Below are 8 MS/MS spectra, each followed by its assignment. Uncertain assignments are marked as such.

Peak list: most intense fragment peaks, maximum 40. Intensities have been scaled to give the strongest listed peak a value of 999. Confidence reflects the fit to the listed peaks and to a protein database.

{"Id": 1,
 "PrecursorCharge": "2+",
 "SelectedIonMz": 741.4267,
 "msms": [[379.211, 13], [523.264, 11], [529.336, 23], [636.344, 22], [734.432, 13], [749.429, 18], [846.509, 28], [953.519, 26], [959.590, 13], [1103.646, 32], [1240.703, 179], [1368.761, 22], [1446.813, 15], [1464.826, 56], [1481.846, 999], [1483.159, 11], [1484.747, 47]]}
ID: LQHGSILGFPK(hib)AK
Match confidence: high, 85%
Other possibilities: something else [very low, 15%]
Fragment matches: y4 = 529.336, y7 +LGF = 846.509, y8 +I = 959.590, y10 +GS = 1103.646, y11 +H = 1240.703, y12 +Q = 1368.761, b3 +LQH = 379.211, b5 +GS = 523.264, b6 +I = 636.344, b7 +L = 749.429, b9 +GF = 953.519, precursor = 1481.846

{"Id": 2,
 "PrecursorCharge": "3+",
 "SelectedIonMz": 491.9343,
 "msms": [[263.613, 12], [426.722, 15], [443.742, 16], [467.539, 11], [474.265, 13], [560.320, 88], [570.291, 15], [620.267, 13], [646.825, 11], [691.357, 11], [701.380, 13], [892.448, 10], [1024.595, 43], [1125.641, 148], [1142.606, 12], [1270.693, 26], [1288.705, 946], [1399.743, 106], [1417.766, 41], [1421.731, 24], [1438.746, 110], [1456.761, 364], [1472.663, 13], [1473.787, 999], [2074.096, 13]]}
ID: GQYTHK(hib)IYHLK
Match confidence: low, 40%
Other possibilities: something else [low, 60%]
Fragment matches: y4 = 560.320, y7 +HK(hib)I = 1024.595, y8 +T = 1125.641, y9 +Y = 1288.705, y9-H2O = 1270.693, y10-NH3 = 1399.743, precursor = 1473.787

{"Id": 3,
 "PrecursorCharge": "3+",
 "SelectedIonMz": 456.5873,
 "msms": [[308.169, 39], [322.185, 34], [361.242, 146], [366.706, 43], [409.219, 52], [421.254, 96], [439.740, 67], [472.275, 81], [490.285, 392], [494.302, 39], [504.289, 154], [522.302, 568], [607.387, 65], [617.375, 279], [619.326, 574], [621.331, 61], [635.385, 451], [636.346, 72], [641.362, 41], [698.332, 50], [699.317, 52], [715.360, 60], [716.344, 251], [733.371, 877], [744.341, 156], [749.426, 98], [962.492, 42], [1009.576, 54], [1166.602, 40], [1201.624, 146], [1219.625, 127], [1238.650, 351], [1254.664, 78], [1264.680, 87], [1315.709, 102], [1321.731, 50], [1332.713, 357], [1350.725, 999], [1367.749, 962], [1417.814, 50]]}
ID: IAHVTLNEEK(hib)K
Match confidence: high, 90%
Other possibilities: nothing close
Fragment matches: y2 +K(hib)K = 361.242, y3 +E = 490.285, y4 +E = 619.326, y5 +N = 733.371, y10 = 1254.664, b3 +IAH = 322.185, b4 +V = 421.254, b5 +T = 522.302, b6 +L = 635.385, b7 +N = 749.426, b8^2 +E = 439.740, y3-H2O = 472.275, y5-H2O = 715.360, y5-NH3 = 716.344, y9-NH3 = 1166.602, b5-H2O = 504.289, b6-H2O = 617.375, b7-NH3^2 = 366.706, a6 = 607.387, precursor = 1367.749, int AHV = 308.169, int AHVT = 409.219

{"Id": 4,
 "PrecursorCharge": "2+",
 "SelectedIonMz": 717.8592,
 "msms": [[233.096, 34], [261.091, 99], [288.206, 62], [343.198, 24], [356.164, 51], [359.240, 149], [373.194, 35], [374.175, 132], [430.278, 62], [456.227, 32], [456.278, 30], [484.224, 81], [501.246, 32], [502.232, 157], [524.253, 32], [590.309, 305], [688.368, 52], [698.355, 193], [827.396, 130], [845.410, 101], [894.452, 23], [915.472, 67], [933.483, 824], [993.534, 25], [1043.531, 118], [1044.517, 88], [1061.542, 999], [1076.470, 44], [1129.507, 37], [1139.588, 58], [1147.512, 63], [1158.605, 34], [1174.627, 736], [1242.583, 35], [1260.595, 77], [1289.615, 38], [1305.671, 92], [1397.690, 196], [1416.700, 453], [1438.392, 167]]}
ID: EMIQK(hib)EC(cam)AAIR
Match confidence: high, 85%
Other possibilities: something else [very low, 15%]
Fragment matches: y2 +IR = 288.206, y3 +A = 359.240, y4 +A = 430.278, y5 +C(cam) = 590.309, y7 +K(hib)E = 933.483, y8 +Q = 1061.542, y9 +I = 1174.627, y10 +M = 1305.671, b2 +EM = 261.091, b3 +I = 374.175, b4 +Q = 502.232, b6 +K(hib)E = 845.410, b8 +C(cam)A = 1076.470, b9 +A = 1147.512, b10 +I = 1260.595, y7-H2O = 915.472, y8-H2O = 1043.531, y8-NH3 = 1044.517, b3-H2O = 356.164, b4-H2O = 484.224, b5-H2O = 698.355, b6-H2O = 827.396, b9-H2O = 1129.507, b10-H2O = 1242.583, a2 = 233.096, int QK(hib) = 343.198, int MIQ = 373.194

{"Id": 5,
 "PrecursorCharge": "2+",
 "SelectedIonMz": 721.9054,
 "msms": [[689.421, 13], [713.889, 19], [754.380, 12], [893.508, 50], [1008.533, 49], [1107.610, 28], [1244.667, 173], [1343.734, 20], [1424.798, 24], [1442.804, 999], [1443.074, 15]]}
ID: VVHVN(deam)GFGK(hib)ITGK
Match confidence: low, 40%
Other possibilities: something else [low, 60%]
Fragment matches: y6 = 689.421, y8 +GF = 893.508, y9 +N(deam) = 1008.533, y10 +V = 1107.610, y11 +H = 1244.667, y12 +V = 1343.734, b7 = 754.380, precursor = 1442.804

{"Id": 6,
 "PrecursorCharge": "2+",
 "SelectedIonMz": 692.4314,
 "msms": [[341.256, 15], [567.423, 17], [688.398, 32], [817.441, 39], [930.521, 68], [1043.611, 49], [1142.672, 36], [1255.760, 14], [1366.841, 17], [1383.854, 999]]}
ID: KLVILEGELK(hib)R
Match confidence: moderate, 80%
Other possibilities: something else [very low, 20%]
Fragment matches: y5 = 688.398, y6 +E = 817.441, y7 +L = 930.521, y8 +I = 1043.611, y9 +V = 1142.672, y10 +L = 1255.760, b3 +KLV = 341.256, b5 +IL = 567.423, precursor = 1383.854

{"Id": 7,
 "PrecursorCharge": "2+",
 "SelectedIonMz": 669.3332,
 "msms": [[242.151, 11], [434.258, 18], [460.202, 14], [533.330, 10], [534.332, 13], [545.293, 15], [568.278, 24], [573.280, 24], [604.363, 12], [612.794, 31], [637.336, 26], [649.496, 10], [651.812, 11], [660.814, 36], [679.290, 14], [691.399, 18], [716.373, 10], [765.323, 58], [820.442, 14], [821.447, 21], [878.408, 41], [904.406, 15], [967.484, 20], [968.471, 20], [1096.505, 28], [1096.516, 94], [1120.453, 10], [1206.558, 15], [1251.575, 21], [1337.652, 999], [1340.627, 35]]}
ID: LQEM(ox)ESAVK(lac)SK
Match confidence: high, 85%
Other possibilities: something else [very low, 15%]
Fragment matches: y3 +K(lac)SK = 434.258, y4 +V = 533.330, y5 +A = 604.363, y6 +S = 691.399, y7 +E = 820.442, y8 +M(ox) = 967.484, y9 +E = 1096.516, y10^2 +Q = 612.794, b2 +LQ = 242.151, b8 = 904.406, y10-H2O = 1206.558, precursor-CH4SO^2 = 637.336, precursor-NH3^2 = 660.814

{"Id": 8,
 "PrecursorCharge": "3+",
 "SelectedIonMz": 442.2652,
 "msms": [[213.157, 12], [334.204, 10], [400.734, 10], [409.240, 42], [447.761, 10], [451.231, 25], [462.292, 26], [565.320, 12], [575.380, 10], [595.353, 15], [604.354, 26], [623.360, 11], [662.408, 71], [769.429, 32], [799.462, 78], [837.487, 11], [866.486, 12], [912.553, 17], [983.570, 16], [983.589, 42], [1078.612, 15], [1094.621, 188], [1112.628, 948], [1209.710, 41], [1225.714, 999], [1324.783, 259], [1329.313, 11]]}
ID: VLEALHSIK(hib)TK
Match confidence: high, 85%
Other possibilities: something else [very low, 15%]
Fragment matches: y3 +K(hib)TK = 462.292, y4 +I = 575.380, y5 +S = 662.408, y6 +H = 799.462, y7 +L = 912.553, y8 +A = 983.589, y9 +E = 1112.628, y10 +L = 1225.714, y10^3 = 409.240, b2 +VL = 213.157, y9-H2O = 1094.621, y10-H2O^2 = 604.354, precursor = 1324.783, int EALH = 451.231

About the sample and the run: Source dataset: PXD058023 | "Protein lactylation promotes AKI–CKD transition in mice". Sample: Mus musculus. Peptides were generated by digestion with trypsin. What were the spectra measured on? timsTOF Pro. Charge deconvolution was applied to those fragments whose charge was readable.